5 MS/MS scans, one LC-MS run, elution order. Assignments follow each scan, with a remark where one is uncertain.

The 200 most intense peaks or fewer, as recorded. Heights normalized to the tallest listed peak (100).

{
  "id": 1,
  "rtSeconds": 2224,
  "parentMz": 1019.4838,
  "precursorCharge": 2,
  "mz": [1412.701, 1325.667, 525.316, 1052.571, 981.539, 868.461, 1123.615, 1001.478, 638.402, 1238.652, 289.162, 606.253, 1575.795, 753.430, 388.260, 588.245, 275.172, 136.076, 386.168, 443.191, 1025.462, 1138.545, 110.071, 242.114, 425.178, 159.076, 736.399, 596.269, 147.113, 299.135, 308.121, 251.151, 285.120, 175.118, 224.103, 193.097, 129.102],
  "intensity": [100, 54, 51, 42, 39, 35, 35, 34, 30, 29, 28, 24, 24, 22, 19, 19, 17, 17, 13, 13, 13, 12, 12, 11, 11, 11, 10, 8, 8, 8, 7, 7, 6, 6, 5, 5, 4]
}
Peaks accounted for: 110.071 (Imm-H), 129.102 (y1-H2O), 136.076 (Imm-Y), 147.113 (y1), 159.076 (b2), 242.114 (b3-H2O), 251.151 (int IH), 275.172 (y2), 299.135 (b4-H2O), 386.168 (b5-H2O), 388.260 (y3), 443.191 (b6-H2O), 525.316 (y4), 606.253 (b7-H2O), 638.402 (y5), 736.399 (y6-NH3), 753.430 (y6), 868.461 (y7), 981.539 (y8), 1052.571 (y9), 1123.615 (y10), 1238.652 (y11), 1325.667 (y12), 1412.701 (y13), 1575.795 (y14)
Assignment: GTTGSGYSSDAALDDIHIQK at M+2 (prob. 0.99)
Mods: none
Molecular formula: C85H134N24O34
Intensity explained: 80%

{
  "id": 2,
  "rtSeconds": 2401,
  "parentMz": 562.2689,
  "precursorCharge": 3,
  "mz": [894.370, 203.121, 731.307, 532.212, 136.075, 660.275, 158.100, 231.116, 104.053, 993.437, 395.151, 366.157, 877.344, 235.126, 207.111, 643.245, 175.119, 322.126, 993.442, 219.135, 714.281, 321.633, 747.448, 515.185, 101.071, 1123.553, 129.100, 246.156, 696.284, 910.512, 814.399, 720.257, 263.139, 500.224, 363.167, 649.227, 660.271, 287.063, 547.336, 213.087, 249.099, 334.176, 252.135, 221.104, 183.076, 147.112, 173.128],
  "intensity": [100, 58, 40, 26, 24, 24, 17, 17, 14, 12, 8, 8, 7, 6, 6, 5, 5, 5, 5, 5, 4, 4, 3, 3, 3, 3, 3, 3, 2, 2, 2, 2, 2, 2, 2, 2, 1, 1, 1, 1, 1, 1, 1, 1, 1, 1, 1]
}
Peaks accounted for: 101.071 (Imm-Q), 104.053 (Imm-M), 129.100 (b2 2+), 136.075 (Imm-Y), 175.119 (y1), 246.156 (y2), 263.139 (int VY), 287.063 (int HC[Methylthio]), 322.126 (y5-NH3 2+), 334.176 (int VYA), 363.167 (int YAQ), 366.157 (y6 2+), 395.151 (y3), 500.224 (int YAQH), 515.185 (y4-NH3), 532.212 (y4), 643.245 (y5-NH3), 660.271 (y5), 714.281 (y6-NH3), 731.307 (y6), 877.344 (y7-NH3), 894.370 (y7), 993.437 (y8)
Assignment: KKDIGM[Oxidation]VYAQHC[Methylthio]AR at M+3 (prob. 0.90)
Mods: oxidation on M6 and methylthio (MMTS) blocking on C12
Molecular formula: C70H116N22O20S3
Intensity explained: 63%

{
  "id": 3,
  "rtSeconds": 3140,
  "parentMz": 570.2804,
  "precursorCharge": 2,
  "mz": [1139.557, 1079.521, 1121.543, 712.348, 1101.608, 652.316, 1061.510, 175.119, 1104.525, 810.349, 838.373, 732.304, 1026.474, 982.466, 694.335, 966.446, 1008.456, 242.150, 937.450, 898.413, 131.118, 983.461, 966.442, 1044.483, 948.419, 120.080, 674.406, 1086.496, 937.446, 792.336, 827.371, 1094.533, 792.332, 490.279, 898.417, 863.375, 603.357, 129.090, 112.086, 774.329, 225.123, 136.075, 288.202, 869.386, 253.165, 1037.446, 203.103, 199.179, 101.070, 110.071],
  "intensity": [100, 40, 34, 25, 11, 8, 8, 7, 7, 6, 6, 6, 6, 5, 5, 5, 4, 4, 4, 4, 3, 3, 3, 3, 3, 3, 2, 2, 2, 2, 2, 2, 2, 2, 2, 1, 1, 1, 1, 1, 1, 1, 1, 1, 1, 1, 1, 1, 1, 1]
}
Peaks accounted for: 101.070 (Imm-Q), 112.086 (Imm-R-NH3), 175.119 (y1), 225.123 (b2-NH3), 242.150 (b2), 288.202 (y2), 490.279 (y4), 603.357 (y5), 674.406 (y6), 810.349 (y7-NH3), 827.371 (y7), 898.413 (y8), 948.419 (b9-NH3), 1008.456 (y9-H2O), 1026.474 (y9), 1139.557 (p)
Assignment: IQADALMALR plus a calcium ion in place of two protons (+37.947 Da), site not determined (prob. 0.40) or anything else (prob. 0.60)

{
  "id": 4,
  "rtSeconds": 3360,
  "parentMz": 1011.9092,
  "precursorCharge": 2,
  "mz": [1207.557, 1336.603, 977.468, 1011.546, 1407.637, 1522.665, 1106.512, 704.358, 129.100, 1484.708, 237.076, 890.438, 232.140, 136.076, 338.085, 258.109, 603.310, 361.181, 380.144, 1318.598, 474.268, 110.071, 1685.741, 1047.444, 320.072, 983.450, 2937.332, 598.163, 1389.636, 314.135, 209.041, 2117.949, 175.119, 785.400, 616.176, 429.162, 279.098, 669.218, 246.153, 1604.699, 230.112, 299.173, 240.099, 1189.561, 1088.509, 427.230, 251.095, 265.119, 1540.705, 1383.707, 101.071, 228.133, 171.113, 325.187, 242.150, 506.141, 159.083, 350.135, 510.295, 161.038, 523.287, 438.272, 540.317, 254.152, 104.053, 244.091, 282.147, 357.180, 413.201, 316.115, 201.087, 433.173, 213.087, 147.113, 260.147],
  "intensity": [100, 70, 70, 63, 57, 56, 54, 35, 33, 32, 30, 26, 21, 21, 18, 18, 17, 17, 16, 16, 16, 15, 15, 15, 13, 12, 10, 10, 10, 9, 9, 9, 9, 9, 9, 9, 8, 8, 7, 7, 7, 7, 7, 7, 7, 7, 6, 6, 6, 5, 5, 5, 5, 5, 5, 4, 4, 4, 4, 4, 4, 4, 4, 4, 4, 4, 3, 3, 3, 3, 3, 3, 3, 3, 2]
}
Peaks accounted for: 136.076 (Imm-Y), 175.119 (y1), 201.087 (int AE), 209.041 (a2), 232.140 (y2), 265.119 (int TY), 279.098 (int YD), 316.115 (int DAE), 320.072 (b3-H2O), 338.085 (b3), 350.135 (int YDA), 361.181 (y3), 380.144 (int TYD), 474.268 (y4), 598.163 (b5-H2O), 603.310 (y5), 616.176 (b5), 704.358 (y6), 890.438 (y7), 977.468 (y8), 1088.509 (y9-H2O), 1106.512 (y9), 1189.561 (y10-H2O), 1207.557 (y10), 1318.598 (y11-H2O), 1336.603 (y11), 1389.636 (y12-H2O), 1407.637 (y12), 1522.665 (y13), 1685.741 (y14)
Assignment: SC[Methylthio]TYDAETQ[Deamidated]SWTELEGR (prob. 0.99)
Mods: methylthio (MMTS) blocking on C2 and deamidation on Q9
Molecular formula: C83H123N21O34S2
Intensity explained: 63%

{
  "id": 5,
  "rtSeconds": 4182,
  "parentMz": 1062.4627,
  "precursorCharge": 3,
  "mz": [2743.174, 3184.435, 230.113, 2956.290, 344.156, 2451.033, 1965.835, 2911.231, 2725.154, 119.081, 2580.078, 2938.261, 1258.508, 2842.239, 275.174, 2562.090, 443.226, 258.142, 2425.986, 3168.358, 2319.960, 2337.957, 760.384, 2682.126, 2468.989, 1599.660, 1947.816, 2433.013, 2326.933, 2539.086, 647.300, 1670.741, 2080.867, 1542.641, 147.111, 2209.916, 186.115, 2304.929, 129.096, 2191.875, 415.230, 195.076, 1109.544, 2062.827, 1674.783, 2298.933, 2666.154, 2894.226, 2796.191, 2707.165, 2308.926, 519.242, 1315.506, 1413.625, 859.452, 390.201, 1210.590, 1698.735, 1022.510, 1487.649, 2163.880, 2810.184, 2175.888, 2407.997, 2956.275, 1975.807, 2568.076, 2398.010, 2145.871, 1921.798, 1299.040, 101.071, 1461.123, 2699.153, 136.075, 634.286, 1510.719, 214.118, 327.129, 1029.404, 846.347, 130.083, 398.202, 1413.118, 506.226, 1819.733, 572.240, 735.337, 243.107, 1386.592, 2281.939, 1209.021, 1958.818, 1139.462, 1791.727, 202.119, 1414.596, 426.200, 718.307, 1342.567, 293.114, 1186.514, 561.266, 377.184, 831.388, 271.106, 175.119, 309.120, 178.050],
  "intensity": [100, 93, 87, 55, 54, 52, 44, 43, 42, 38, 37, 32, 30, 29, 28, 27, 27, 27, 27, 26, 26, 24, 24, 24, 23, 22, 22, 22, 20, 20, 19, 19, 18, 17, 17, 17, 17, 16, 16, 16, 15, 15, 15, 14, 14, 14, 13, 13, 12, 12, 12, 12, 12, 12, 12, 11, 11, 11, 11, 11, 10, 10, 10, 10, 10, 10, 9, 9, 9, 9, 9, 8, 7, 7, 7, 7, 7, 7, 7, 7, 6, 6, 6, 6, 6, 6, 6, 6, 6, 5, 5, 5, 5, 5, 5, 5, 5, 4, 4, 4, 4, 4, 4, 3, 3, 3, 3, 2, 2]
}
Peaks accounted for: 101.071 (Imm-Q), 136.075 (Imm-Y), 147.111 (y1), 202.119 (a2), 214.118 (int NV), 230.113 (b2), 243.107 (int QN), 258.142 (y2-NH3), 275.174 (y2), 293.114 (int YE), 327.129 (b3-NH3), 344.156 (b3), 377.184 (int NVY), 390.201 (y3), 415.230 (a4), 426.200 (b4-NH3), 443.226 (b4), 506.226 (int NVYE), 519.242 (y4), 647.300 (y5), 718.307 (b6-NH3), 735.337 (b6), 760.384 (y6), 831.388 (b7-NH3), 859.452 (y7), 1022.510 (y8), 1109.544 (y9), 1210.590 (y10), 1258.508 (b10), 1315.506 (b11), 1386.592 (a12), 1413.118 (y24-NH3 2+), 1413.625 (y24-NH3 2+ 13C), 1414.596 (b12), 1487.649 (y12), 1542.641 (b13), 1599.660 (b14), 1670.741 (a15), 1698.735 (b15), 1975.807 (b17), 2062.827 (y18-H2O), 2080.867 (y18), 2145.871 (b19-H2O), 2163.880 (b19), 2191.875 (y19-H2O), 2209.916 (y19), 2298.933 (a20), 2308.926 (b20-H2O), 2319.960 (y20-H2O), 2326.933 (b20), 2337.957 (y20), 2398.010 (a21), 2407.997 (b21-H2O), 2425.986 (b21), 2433.013 (y21-H2O), 2451.033 (y21), 2539.086 (b22), 2562.090 (y22-H2O), 2580.078 (y22), 2725.154 (y23-H2O), 2743.174 (y23), 2796.191 (b24), 2842.239 (y24), 2894.226 (b25-NH3), 2911.231 (b25), 2938.261 (y25-H2O), 2956.275 (y25)
Assignment: TQNVYELQEDGVQGVC[Methylthio]QTSYVIQEDQK and a calcium ion in place of two protons (+37.947 Da), position not fixed by the fragments (prob. 0.90)

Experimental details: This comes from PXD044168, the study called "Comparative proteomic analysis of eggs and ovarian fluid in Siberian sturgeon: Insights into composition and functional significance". The sample was prepared from Acipenser baerii. Protein digestion was performed with trypsin. Data acquired on Orbitrap Exploris 480.